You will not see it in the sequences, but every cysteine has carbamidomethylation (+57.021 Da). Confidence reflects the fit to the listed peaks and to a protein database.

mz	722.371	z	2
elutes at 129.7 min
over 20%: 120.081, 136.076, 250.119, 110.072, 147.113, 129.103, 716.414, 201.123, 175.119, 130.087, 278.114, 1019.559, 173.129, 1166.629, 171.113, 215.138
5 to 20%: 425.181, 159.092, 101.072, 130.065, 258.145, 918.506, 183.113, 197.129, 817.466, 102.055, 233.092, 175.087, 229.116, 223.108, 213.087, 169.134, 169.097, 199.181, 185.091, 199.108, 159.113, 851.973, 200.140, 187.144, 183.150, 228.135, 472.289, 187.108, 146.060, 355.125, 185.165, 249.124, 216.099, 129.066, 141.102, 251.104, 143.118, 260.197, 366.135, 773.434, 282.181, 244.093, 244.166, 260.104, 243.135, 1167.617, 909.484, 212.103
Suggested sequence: NYFTTTPFPISR
Assignment confidence: secure, 99%
Lower-ranked matches: nothing close
Modifications: none | Elemental formula: C68H98N16O19 | Matched intensity: 38% | Cleavages seen: 7 of 11 | Protein match: PUM-HD domain-containing protein (puf-9, Q23191) | Position in protein: 71-82 | Protein's organism: Caenorhabditis elegans | Measured neutral mass: 1442.727 Da
Fragment assignments: 120.08 imm F | 136.08 imm Y | 175.12 y1 | 250.12 a2 | 260.10 b2-H2O | 278.11 b2 | 425.18 b3 | 472.29 y4 | 716.41 y6 | 817.47 y7 | 918.51 y8 | 1019.56 y9 | 1166.63 y10

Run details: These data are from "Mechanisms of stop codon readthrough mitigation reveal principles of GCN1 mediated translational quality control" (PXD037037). Organisms in this study: Caenorhabditis elegans and Homo sapiens. Digestion enzyme: trypsin. The measurements used Q Exactive HF as the mass spectrometer and HCD for fragmentation.